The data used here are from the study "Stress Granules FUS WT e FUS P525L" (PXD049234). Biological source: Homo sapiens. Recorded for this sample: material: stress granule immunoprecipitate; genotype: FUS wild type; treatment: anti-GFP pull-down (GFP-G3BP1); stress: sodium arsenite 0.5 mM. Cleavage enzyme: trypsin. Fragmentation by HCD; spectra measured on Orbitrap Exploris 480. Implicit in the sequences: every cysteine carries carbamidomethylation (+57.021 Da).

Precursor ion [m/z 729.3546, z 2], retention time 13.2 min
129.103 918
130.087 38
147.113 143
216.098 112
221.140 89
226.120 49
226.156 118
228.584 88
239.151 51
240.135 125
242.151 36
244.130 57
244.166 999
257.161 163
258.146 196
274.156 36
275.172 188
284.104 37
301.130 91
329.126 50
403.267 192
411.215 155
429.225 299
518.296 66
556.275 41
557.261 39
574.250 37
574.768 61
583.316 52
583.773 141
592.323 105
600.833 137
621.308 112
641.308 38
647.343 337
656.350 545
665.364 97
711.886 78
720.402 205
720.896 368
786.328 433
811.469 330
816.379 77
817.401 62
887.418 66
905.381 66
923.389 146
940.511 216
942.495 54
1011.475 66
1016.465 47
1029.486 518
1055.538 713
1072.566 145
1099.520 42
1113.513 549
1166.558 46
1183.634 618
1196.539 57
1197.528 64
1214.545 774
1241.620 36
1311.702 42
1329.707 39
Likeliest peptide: KYHPDTNKDDPK (confidence 0.99)
Mods: none | Elemental formula: C63H96N18O22 | Theoretical neutral mass: 1456.6947 Da | Precursor mass error: -0.0 ppm | Share of listed intensity explained: 38% | Backbone bonds with an ion: 6 of 11 | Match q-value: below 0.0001 | Observed mass: 1456.695 Da | Order taken from the database: K1-Y2, P4-D5, T6-D9
Identified fragments:
mz,ion
147.113,y1
244.166,y2
817.401,y7
1029.486,y9
583.773,y10++
429.225,b3
641.308,b5
1099.520,b9
1214.545,b10
129.103,y1-H2O
130.087,y1-NH3
226.156,y2-H2O
1011.475,y9-H2O
574.768,y10-H2O++
274.156,b2-H2O
411.215,b3-H2O
1196.539,b10-H2O
1197.528,b10-NH3
556.275,int. PDTNK